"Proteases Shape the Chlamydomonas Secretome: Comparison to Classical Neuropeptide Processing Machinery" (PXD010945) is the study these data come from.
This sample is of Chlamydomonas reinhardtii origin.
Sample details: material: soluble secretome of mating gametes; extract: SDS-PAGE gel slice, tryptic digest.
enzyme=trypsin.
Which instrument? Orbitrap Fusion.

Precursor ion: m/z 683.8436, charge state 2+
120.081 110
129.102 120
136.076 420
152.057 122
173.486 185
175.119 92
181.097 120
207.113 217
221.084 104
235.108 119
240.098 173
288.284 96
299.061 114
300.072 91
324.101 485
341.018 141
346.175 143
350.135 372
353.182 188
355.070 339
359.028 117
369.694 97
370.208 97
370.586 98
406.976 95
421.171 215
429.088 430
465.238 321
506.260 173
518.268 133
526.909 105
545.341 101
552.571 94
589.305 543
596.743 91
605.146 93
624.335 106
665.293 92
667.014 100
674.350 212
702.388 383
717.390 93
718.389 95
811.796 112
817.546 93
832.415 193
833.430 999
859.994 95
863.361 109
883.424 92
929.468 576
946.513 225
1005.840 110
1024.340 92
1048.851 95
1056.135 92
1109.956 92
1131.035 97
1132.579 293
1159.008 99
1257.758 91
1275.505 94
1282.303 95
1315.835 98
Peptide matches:
* YADALMIANTAGR (very strong)
Modifications: none; Molecular formula: C58H95N17O19S; Theoretical neutral mass: 1365.6711 Da; Precursor error: +1.1 ppm; Source protein: Uncharacterized protein (CHLRE_12g522450v5, A8J5T5); Residues: 658-670; Protein's organism: Chlamydomonas reinhardtii; Precursor neutral mass: 1365.673 Da; Order taken from the database: Y1-A2, N9-G12
Ion assignments: 136.08 = immonium Y | 175.12 = y1 | 207.11 = a2 | 235.11 = b2 | 350.14 = b3 | 421.17 = b4 | 518.27 = y5 | 589.31 = y6 | 665.29 = b6 | 702.39 = y7 | 833.43 = y8 | 946.51 = y9 | 1132.58 = y11